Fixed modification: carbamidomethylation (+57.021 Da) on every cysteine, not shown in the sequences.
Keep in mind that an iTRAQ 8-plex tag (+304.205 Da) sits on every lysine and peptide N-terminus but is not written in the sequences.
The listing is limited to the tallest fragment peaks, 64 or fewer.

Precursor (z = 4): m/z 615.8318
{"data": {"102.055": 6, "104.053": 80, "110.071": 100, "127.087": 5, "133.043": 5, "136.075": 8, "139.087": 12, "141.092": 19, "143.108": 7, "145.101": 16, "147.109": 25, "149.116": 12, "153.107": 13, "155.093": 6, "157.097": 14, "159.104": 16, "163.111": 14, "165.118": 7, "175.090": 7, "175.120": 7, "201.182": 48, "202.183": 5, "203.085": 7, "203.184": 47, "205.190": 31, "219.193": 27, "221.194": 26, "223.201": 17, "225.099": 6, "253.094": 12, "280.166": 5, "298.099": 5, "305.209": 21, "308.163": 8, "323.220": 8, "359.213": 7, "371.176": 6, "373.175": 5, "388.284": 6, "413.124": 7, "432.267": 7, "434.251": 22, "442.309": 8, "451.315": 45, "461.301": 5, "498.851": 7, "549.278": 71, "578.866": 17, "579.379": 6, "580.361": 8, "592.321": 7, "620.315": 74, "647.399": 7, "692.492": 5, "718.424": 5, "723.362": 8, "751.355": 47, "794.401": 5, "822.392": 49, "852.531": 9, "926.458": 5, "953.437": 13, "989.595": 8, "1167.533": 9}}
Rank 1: EDAMAMVDHCLKK
Reliability: 99%
Chemical formula: C84[13C]21H178N27[15N]3O30S3
Share of listed intensity explained: 55%
Bonds covered: 11 of 12
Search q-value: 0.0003
Source protein: Matrin-3 (MATR3, A0A8C2PFC6)
Taxon: Capra hircus
Precursor neutral mass: 2459.298 Da
Ions assigned:
ion	m/z
imm(E)	102.055
imm(M)	104.053
imm(H)	110.071
imm(C(cam))	133.043
internal-AM-CO	175.090
internal-AM	203.085
intact tag	305.209
internal-DHC	413.124
b1	434.251
y2^2	442.309
y1	451.315
y3^2	498.851
b2	549.278
y4^2	578.866
a3	592.321
b3	620.315
y5^2	647.399
a4	723.362
b4	751.355
a5	794.401
b5	822.392
b6	953.437
b8	1167.533

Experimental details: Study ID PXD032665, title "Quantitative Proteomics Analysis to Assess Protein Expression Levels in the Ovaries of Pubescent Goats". Source organism: Capra hircus. The sample: strain: Anhui white goat; material: ovary; itraq mix: prepubertal and pubertal ovaries. Proteins were subjected to digestion with trypsin. What were the spectra measured on? Q Exactive HF.